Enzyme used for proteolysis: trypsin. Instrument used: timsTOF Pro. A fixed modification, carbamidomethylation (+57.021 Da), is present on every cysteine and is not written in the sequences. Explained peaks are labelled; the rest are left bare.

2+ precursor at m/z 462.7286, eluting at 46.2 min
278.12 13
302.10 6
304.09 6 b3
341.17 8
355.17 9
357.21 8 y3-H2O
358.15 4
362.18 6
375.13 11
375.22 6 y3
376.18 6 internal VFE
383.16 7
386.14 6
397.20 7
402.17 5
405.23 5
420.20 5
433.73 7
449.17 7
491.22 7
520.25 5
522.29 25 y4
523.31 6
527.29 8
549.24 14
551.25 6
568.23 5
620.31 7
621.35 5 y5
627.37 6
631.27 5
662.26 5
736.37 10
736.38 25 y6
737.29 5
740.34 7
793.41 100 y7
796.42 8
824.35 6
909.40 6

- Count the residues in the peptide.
  8 amino acid residues.

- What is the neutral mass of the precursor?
  923.443 Da, which is the difference m/z − 1.00728 multiplied by 2.

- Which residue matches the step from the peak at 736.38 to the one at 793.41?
  The observed gap, 57.03, agrees with the residue mass of glycine (G), 57.02.

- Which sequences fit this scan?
  MGDVFEVK (very strong, 99%)